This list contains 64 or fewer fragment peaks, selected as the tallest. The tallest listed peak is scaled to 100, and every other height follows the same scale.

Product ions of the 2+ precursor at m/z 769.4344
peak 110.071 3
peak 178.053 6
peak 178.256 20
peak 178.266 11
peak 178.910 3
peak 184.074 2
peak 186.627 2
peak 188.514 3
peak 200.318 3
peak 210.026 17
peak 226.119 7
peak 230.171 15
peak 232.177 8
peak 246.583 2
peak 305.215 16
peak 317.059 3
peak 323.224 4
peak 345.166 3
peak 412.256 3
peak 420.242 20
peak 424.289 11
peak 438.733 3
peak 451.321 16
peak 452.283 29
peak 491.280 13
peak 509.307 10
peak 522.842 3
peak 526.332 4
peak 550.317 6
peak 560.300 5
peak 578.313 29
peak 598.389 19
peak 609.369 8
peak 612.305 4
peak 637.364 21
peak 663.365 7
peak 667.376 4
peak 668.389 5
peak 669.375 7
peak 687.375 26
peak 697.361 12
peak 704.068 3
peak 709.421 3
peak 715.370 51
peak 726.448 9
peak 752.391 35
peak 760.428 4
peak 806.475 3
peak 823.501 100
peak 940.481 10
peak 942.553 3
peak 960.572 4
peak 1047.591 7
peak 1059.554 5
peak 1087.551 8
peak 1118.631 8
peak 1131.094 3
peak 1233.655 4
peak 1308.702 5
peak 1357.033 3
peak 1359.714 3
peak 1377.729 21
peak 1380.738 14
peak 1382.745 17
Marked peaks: 110.07 = H immonium, 226.12 = int. PQ, 305.22 = intact tag, 412.26 = y4++, 420.24 = b1, 451.32 = y1, 491.28 = b2, 550.32 = a3, 560.30 = b3-H2O, 578.31 = b3, 598.39 = y2, 687.38 = a4, 697.36 = b4-H2O, 709.42 = y3-NH3, 715.37 = b4, 726.45 = y3, 760.43 = parent-H2O++, 806.48 = y4-NH3, 823.50 = y4, 940.48 = b6, 1047.59 = y6, 1059.55 = a7, 1087.55 = b7, 1118.63 = y7
Proposed peptide: (+304.21)-DASHPQFK(+304.21) [99%]
Mods: a TMTpro tag on the N-terminus and a TMTpro tag on K8; Chemical formula: C57[13C]14H110N14[15N]4O19; Precursor mass error: -0.2 ppm; Cleavages seen: 7 of 7; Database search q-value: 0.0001; Source protein: Isochorismatase domain-containing protein 2A (Isoc2a, P85094); Position in protein: 171-178; Organism: Mus musculus; Residues the ladder does not order: none

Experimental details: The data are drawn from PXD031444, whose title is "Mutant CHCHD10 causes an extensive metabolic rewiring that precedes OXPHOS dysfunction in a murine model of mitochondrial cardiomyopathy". The sample originates from Mus musculus. Sample conditions: material: heart. Proteolytic enzyme: trypsin. Acquisition details: instrument Orbitrap Fusion Lumos, fragmentation HCD.